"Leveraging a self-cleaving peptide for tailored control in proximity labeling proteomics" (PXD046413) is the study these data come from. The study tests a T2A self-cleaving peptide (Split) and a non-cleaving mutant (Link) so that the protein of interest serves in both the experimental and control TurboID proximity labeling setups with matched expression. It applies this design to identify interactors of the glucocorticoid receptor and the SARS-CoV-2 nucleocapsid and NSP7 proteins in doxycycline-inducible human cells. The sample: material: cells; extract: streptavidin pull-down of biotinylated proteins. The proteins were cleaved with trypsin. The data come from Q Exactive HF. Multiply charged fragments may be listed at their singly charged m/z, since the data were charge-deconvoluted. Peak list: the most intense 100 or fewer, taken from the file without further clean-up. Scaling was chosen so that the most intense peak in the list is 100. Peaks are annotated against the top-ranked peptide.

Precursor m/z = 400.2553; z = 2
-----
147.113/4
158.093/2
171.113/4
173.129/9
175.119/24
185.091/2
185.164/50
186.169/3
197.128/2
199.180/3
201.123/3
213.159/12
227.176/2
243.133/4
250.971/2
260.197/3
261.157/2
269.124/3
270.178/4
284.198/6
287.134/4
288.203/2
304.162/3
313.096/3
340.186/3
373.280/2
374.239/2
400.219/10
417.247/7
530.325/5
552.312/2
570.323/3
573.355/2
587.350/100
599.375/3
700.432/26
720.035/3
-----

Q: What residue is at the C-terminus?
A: It is arginine (R).

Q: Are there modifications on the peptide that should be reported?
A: No, none to report.

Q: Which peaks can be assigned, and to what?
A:
175.12  y1 +R
304.16  y2 +E
417.25  y3 +L
530.33  y4 +L
587.35  y5 +G
700.43  y6 +L
213.16  b2 +VL
270.18  b3 +G
158.09  y1-NH3
287.13  y2-NH3
570.32  y5-NH3
185.16  a2
171.11  internal-LG
199.18  internal-LL-CO
227.18  internal-LL
243.13  internal-LE
284.20  internal-LGL
186.17  a2 13C

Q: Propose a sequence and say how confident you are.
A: VLGLLER
Probability correct: 0.99
Runners-up: -

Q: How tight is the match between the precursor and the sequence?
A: The calculated m/z is 400.2554, so the error is -0.4 ppm.

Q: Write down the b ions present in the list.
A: b2 and b3.

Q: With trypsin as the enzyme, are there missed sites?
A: No.

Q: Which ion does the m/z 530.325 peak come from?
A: The ion y4 gives the peak at m/z 530.325; it corresponds to the last 4 residues (LLER), charge 1+.